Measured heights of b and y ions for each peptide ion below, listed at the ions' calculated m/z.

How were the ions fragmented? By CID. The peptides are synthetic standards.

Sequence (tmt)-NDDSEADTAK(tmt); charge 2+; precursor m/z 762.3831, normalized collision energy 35
<peaks>
* 344.21;13.0 b1
* 376.28;22.0 y1
* 447.31;10.0 y2
* 459.24;34.0 b2
* 533.27;2.0 y8 2+
* 548.36;95.0 y3
* 574.27;90.0 b3
* 661.30;6.0 b4
* 663.39;13.0 y4
* 734.42;24.0 y5
* 790.34;21.0 b5
* 861.38;9.0 b6
* 863.47;6.0 y6
* 950.50;80.0 y7
* 976.41;100.0 b7
* 1065.53;34.0 y8
* 1077.45;6.0 b8
* 1148.49;10.0 b9
* 1180.55;7.0 y9
</peaks>

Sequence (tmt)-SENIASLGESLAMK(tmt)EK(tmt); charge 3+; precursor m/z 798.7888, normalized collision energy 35
<peaks>
* 317.20;12.4 b1
* 376.28;74.2 y1
* 431.79;15.5 y3 2+
* 446.24;30.9 b2
* 497.31;28.9 y4 2+
* 505.32;46.4 y2
* 532.83;43.3 y5 2+
* 560.29;53.6 b3
* 589.37;25.8 y6 2+
* 632.89;71.1 y7 2+
* 673.37;59.8 b4
* 697.41;15.5 y8 2+
* 725.92;48.5 y9 2+
* 744.41;73.2 b5
* 782.46;46.4 y10 2+
* 825.98;34.0 y11 2+
* 831.44;50.5 b6
* 861.50;100.0 y12 2+
* 862.58;55.7 y3
* 918.04;36.1 y13 2+
* 944.53;34.0 b7
* 945.52;80.4 b14 2+
* 975.06;30.9 y14 2+
* 993.62;61.9 y4
* 1001.55;24.7 b8
* 1010.05;62.9 b15 2+
* 1039.58;24.7 y15 2+
* 1064.65;62.9 y5
* 1130.59;30.9 b9
* 1177.74;11.3 y6
* 1217.62;15.5 b10
* 1264.77;14.4 y7
* 1330.71;8.2 b11
* 1393.81;3.1 y8
* 1401.74;12.4 b12
* 1450.83;16.5 y9
* 1532.78;7.2 b13
* 1563.92;6.2 y10
* 1650.95;7.2 y11
* 1721.99;6.2 y12
</peaks>

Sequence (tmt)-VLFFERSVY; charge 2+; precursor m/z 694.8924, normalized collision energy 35
<peaks>
* 281.15;2.0 y2
* 329.24;48.0 b1
* 442.32;42.0 b2
* 511.31;87.0 b6 2+
* 524.28;50.0 y4
* 554.82;71.0 b7 2+
* 589.39;53.0 b3
* 604.36;73.0 b8 2+
* 653.33;8.0 y5
* 736.46;38.0 b4
* 800.39;26.0 y6
* 865.50;63.0 b5
* 947.46;53.0 y7
* 1021.60;2.0 b6
* 1060.55;100.0 y8
* 1108.64;2.0 b7
* 1207.70;2.0 b8
</peaks>

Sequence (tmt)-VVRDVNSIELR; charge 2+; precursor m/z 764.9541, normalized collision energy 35
<peaks>
* 288.20;54.0 y2
* 329.24;8.0 b1
* 399.76;2.0 b5 2+
* 417.25;2.0 y3
* 428.31;6.0 b2
* 456.78;2.0 b6 2+
* 500.29;5.0 b7 2+
* 530.33;3.0 y4
* 551.30;1.0 y9 2+
* 556.83;6.0 b8 2+
* 584.41;12.0 b3
* 600.84;3.0 y10 2+
* 617.36;6.0 y5
* 621.36;39.0 b9 2+
* 677.90;33.0 b10 2+
* 699.44;38.0 b4
* 731.40;5.0 y6
* 798.50;3.0 b5
* 830.47;51.0 y7
* 912.55;7.0 b6
* 945.50;27.0 y8
* 999.58;4.0 b7
* 1112.66;8.0 b8
* 1200.67;2.0 y10
* 1241.71;100.0 b9
* 1354.79;26.0 b10
</peaks>

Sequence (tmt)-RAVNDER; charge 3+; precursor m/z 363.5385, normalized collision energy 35
<peaks>
* 175.12;5.0 y1
* 304.16;34.0 y2
* 335.71;3.0 b4 2+
* 393.23;100.0 b5 2+
* 457.75;10.0 b6 2+
* 533.23;1.0 y4
</peaks>

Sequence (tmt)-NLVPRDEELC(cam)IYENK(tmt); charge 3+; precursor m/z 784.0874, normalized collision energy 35
<peaks>
* 344.21;20.6 b1
* 376.28;44.1 y1
* 405.26;8.8 b5 2+
* 457.30;29.4 b2
* 462.78;55.9 b6 2+
* 490.32;58.8 y2
* 527.30;26.5 b7 2+
* 528.27;8.8 y6 2+
* 556.37;73.5 b3
* 591.82;58.8 b8 2+
* 619.36;64.7 y3
* 648.36;23.5 b9 2+
* 649.34;5.9 y8 2+
* 653.42;8.8 b4
* 713.86;14.7 y9 2+
* 728.38;64.7 b10 2+
* 771.37;100.0 y10 2+
* 809.52;8.8 b5
* 849.42;17.7 y11 2+
* 866.45;41.2 b12 2+
* 895.51;26.5 y5
* 897.95;55.9 y12 2+
* 924.55;5.9 b6
* 930.97;91.2 b13 2+
* 947.48;35.3 y13 2+
* 987.99;38.2 b14 2+
* 1004.02;29.4 y14 2+
* 1055.54;20.6 y6
* 1168.62;20.6 y7
* 1182.63;5.9 b8
* 1295.72;2.9 b9
* 1297.67;8.8 y8
* 1426.71;14.7 y9
* 1541.74;5.9 y10
* 1568.83;8.8 b11
</peaks>

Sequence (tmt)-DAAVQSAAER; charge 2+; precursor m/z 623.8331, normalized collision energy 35
<peaks>
* 175.12;6.0 y1
* 304.16;8.0 y2
* 331.17;2.0 y6 2+
* 345.20;72.0 b1
* 375.20;7.0 y3
* 380.70;2.0 y7 2+
* 416.23;31.0 b2
* 446.24;11.0 y4
* 451.74;3.0 y9 2+
* 487.27;100.0 b3
* 533.27;16.0 y5
* 586.34;99.0 b4
* 661.33;33.0 y6
* 714.40;46.0 b5
* 760.39;63.0 y7
* 801.43;38.0 b6
* 831.43;43.0 y8
* 872.47;37.0 b7
* 902.47;94.0 y9
* 943.50;38.0 b8
* 1072.55;82.0 b9
</peaks>